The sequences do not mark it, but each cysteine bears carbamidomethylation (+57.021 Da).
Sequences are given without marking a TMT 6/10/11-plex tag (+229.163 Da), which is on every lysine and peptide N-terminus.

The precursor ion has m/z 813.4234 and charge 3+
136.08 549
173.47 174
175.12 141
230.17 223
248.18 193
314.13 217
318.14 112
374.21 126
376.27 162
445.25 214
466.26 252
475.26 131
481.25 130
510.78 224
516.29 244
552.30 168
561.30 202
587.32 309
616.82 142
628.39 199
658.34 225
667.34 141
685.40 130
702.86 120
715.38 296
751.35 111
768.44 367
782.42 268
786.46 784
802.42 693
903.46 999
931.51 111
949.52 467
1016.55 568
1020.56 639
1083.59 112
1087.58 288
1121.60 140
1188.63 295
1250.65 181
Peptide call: VLADGTYATETALTSQAAAQAR 99%
Mods: only the fixed ones | Precursor mass error: -6.9 ppm | Intensity explained: 72% | Protein: Coatomer subunit beta (CTHT_0034860, G0S6G7) | Location: 522-543 | Measured neutral mass: 2437.248 Da | Order taken from the database: V1-D4, Q20-A21
Explained peaks: y9 at 903.46 | b6 at 786.46 | y8 at 802.42 | b8 at 1020.56 | y10 at 1016.55 | imm. Y at 136.08 | b7 at 949.52 | b6-H2O at 768.44 | y6 at 587.32 | y7 at 715.38 | y12 at 1188.63 | y11 at 1087.58 | y5 at 516.29 | whole tag at 230.17 | y4 at 445.25 | b4 at 628.39 | b10 at 1250.65 | y1 at 175.12 | b9 at 1121.60 | b5 at 685.40 | y3 at 374.21 | b7-H2O at 931.51

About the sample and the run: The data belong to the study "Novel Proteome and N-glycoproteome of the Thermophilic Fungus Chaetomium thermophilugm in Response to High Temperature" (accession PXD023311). Source species: Thermochaetoides thermophila. Conditions of this sample: strain: CGMCC 3.17990; material: mycelium; medium: CCM medium; time: 3 days growth; temperature: 30, 50 and 55 °C mixed in one TMT set; fraction: 18. The peptides come from proteins digested with trypsin. Acquired on Q Exactive Plus with HCD.